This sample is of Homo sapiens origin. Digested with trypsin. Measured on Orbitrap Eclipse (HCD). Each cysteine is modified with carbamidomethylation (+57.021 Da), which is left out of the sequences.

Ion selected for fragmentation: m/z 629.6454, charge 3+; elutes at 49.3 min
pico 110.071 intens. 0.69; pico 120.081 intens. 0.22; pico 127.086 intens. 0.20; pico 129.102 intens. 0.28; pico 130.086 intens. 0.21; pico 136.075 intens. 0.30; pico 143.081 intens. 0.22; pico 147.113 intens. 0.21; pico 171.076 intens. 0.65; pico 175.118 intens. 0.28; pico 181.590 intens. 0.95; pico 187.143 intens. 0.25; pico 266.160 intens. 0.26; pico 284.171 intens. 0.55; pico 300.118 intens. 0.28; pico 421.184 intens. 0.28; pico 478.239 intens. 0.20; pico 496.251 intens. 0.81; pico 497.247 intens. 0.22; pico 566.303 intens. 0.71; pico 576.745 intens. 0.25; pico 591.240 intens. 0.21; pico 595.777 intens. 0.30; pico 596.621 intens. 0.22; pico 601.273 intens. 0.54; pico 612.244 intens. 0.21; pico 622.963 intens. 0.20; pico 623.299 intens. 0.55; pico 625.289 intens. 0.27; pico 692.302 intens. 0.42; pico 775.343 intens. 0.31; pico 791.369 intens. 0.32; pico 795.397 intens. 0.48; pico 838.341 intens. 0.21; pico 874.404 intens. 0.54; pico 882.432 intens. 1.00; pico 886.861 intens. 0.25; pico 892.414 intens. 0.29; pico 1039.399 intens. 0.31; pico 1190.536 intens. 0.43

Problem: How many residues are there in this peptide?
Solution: Peptide length = 18 residues.

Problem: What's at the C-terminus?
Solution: It is lysine (K).

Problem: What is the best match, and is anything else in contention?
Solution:
- VPGHEDGVTISGLEPDHK	99%

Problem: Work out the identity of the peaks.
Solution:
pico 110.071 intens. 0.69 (immonium H); pico 120.081 intens. 0.22 (n/a); pico 127.086 intens. 0.20 (n/a); pico 129.102 intens. 0.28 (y1-H2O); pico 130.086 intens. 0.21 (y1-NH3); pico 136.075 intens. 0.30 (n/a); pico 143.081 intens. 0.22 (n/a); pico 147.113 intens. 0.21 (y1); pico 171.076 intens. 0.65 (n/a); pico 175.118 intens. 0.28 (n/a); pico 181.590 intens. 0.95 (n/a); pico 187.143 intens. 0.25 (n/a); pico 266.160 intens. 0.26 (y2-H2O); pico 284.171 intens. 0.55 (y2); pico 300.118 intens. 0.28 (n/a); pico 421.184 intens. 0.28 (internal PGHE); pico 478.239 intens. 0.20 (y4-H2O); pico 496.251 intens. 0.81 (y4); pico 497.247 intens. 0.22 (n/a); pico 566.303 intens. 0.71 (n/a); pico 576.745 intens. 0.25 (n/a); pico 591.240 intens. 0.21 (n/a); pico 595.777 intens. 0.30 (n/a); pico 596.621 intens. 0.22 (y17(3+)); pico 601.273 intens. 0.54 (n/a); pico 612.244 intens. 0.21 (n/a); pico 622.963 intens. 0.20 (n/a); pico 623.299 intens. 0.55 (n/a); pico 625.289 intens. 0.27 (y5); pico 692.302 intens. 0.42 (b7); pico 775.343 intens. 0.31 (n/a); pico 791.369 intens. 0.32 (b8); pico 795.397 intens. 0.48 (y7); pico 838.341 intens. 0.21 (n/a); pico 874.404 intens. 0.54 (b9-H2O); pico 882.432 intens. 1.00 (y8); pico 886.861 intens. 0.25 (n/a); pico 892.414 intens. 0.29 (b9); pico 1039.399 intens. 0.31 (n/a); pico 1190.536 intens. 0.43 (n/a)